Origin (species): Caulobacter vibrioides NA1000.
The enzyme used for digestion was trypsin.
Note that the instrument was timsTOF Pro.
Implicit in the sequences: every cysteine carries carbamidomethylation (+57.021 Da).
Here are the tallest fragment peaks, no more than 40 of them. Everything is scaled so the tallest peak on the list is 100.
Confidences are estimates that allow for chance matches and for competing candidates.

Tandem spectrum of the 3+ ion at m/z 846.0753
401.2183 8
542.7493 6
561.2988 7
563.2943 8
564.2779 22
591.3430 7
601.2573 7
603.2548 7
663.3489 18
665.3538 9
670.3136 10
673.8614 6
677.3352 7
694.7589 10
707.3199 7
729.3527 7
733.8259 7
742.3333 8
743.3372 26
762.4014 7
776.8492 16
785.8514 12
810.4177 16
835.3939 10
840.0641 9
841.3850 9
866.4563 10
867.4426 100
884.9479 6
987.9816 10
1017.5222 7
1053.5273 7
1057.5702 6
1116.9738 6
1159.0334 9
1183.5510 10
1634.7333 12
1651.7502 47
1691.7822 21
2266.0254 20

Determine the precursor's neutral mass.
With 1.00728 as the proton mass, (m/z − 1.00728) × 3 = 2535.204 Da.

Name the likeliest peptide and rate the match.
SGNDNLKPEEVDNASVGFVYQ[Deamidated]PR
Confidence: 0.85
Alternative assignments: none of these (0.15)

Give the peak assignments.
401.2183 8 y3
542.7493 6 b10^2+
561.2988 7 ?
563.2943 8 ?
564.2779 22 y4
591.3430 7 ?
601.2573 7 b6
603.2548 7 ?
663.3489 18 y5
665.3538 9 ?
670.3136 10 ?
673.8614 6 ?
677.3352 7 y12^2+
694.7589 10 ?
707.3199 7 ?
729.3527 7 b7
733.8259 7 b14-NH3^2+
742.3333 8 b14^2+
743.3372 26 ?
762.4014 7 ?
776.8492 16 b15-H2O^2+
785.8514 12 b15^2+
810.4177 16 y6
835.3939 10 b16^2+
840.0641 9 prec-H2O^3+
841.3850 9 ?
866.4563 10 ?
867.4426 100 y7
884.9479 6 ?
987.9816 10 ?
1017.5222 7 ?
1053.5273 7 y9
1057.5702 6 ?
1116.9738 6 ?
1159.0334 9 ?
1183.5510 10 b11
1634.7333 12 ?
1651.7502 47 b16-H2O
1691.7822 21 ?
2266.0254 20 ?